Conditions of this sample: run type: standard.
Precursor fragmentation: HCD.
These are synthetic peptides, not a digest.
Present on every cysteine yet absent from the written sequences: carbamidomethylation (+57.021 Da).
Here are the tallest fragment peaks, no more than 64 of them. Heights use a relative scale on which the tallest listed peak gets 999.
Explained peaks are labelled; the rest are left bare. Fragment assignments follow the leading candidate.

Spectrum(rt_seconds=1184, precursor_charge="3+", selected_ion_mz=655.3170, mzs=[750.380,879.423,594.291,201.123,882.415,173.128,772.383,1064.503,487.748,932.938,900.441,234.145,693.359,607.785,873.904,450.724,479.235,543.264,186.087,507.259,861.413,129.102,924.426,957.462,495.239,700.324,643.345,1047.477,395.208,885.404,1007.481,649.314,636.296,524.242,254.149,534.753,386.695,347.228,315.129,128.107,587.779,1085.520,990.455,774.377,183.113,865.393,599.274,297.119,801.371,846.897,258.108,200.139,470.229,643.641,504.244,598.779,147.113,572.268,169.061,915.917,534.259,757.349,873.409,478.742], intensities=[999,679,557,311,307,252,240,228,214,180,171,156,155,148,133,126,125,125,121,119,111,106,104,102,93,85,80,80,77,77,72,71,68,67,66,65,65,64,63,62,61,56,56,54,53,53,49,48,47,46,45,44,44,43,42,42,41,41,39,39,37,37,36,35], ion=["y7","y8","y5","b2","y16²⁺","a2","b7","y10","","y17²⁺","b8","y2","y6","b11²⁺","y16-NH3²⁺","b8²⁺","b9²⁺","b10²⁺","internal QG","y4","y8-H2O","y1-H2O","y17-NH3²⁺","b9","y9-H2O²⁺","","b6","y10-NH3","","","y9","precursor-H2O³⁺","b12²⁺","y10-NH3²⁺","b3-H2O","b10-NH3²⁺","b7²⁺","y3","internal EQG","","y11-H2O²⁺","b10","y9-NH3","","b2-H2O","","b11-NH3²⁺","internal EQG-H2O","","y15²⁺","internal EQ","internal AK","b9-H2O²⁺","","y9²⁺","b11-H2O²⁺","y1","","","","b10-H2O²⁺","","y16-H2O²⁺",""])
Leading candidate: VTAKNEEQGQEGVSCLSK
Probability correct: 0.99
Modifications: only the fixed ones
Formula: C79H134N24O32S
Monoisotopic mass: 1962.9317 Da
Error: -1.3 ppm
Matched intensity: 89%
Backbone bonds with an ion: 15 of 17